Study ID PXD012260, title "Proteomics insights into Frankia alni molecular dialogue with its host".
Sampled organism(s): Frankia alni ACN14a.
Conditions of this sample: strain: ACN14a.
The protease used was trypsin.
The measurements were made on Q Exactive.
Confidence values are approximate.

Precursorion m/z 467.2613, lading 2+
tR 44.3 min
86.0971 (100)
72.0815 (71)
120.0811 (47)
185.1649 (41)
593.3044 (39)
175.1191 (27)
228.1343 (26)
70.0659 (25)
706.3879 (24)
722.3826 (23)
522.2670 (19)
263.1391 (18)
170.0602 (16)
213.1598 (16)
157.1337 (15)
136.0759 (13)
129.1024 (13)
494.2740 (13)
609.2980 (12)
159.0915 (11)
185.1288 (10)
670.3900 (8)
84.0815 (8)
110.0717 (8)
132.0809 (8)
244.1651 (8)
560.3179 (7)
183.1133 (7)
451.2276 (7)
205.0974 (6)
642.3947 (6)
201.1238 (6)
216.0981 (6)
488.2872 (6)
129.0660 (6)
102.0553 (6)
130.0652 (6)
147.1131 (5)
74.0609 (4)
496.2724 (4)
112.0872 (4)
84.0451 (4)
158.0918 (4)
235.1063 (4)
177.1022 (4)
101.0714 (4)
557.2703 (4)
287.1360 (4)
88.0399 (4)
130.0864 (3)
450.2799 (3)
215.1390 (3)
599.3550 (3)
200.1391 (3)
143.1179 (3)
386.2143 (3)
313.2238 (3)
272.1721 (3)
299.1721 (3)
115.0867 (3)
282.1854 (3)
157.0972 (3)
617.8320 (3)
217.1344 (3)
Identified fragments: 175.1191 is y1+ | 451.2276 is y3+ | 522.2670 is y4+ | 593.3044 is y5+ | 706.3879 is y6+ | 129.0660 is b2+ | 228.1343 is b3+ | 158.0918 is y1-NH3+ | 287.1360 is y2-NH3+ | 101.0714 is a2+ | 200.1391 is a3+ | 129.1024 is int(GV-CO) | 157.0972 is int(GV) | 157.1337 is int(LA-CO) | 185.1288 is int(LA) | 185.1649 is int(VL-CO) | 213.1598 is int(VL) | 72.0815 is Imm-V | 84.0451 is Imm-E-H2O | 86.0971 is Imm-L/I | 102.0553 is Imm-E | 112.0872 is Imm-R-NH3 | 120.0811 is Imm-F
Possible peptides:
1. AGVLAAFER - 99%
Modified residues: none
Elemental formula: C42H68N12O12
Monoisotopic mass: 932.5080 Da
Matched intensity: 63%
Source protein: DUF2252 domain-containing protein (FRAAL5363, Q0REV8)
Species: Frankia alni